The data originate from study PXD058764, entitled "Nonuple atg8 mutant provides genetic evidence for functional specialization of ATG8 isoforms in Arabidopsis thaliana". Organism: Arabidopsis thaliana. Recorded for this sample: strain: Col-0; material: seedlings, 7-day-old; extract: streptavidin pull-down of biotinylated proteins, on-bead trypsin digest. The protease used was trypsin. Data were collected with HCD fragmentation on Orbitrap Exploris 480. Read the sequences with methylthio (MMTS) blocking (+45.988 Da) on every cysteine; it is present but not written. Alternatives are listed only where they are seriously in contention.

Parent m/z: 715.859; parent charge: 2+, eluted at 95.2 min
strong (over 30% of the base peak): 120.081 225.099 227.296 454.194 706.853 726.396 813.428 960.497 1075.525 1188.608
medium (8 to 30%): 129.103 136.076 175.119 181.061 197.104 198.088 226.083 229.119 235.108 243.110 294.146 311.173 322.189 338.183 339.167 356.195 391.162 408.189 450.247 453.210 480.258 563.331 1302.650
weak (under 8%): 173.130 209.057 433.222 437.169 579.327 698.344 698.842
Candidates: {"QNLDFSYLQFR": "confident"}
Modifications: none | Formula: C66H95N17O19 | Calculated mass: 1429.6990 Da | Matched intensity: 81% | Bonds covered: 10 of 10 | Order not fixed by the main ion series: none
Peaks accounted for: 120.081 is immonium F, 136.076 is immonium Y, 175.119 is y1, 225.099 is b2-H2O, 226.083 is b2-NH3, 229.119 is internal-LD, 235.108 is internal-FS, 243.110 is b2, 322.189 is y2, 338.183 is b3-H2O, 339.167 is b3-NH3, 356.195 is b3, 433.222 is y3-NH3, 450.247 is y3, 453.210 is b4-H2O, 454.194 is b4-NH3, 563.331 is y4, 706.853 is precursor-H2O^2, 726.396 is y5, 813.428 is y6, 960.497 is y7, 1075.525 is y8, 1188.608 is y9, 1302.650 is y10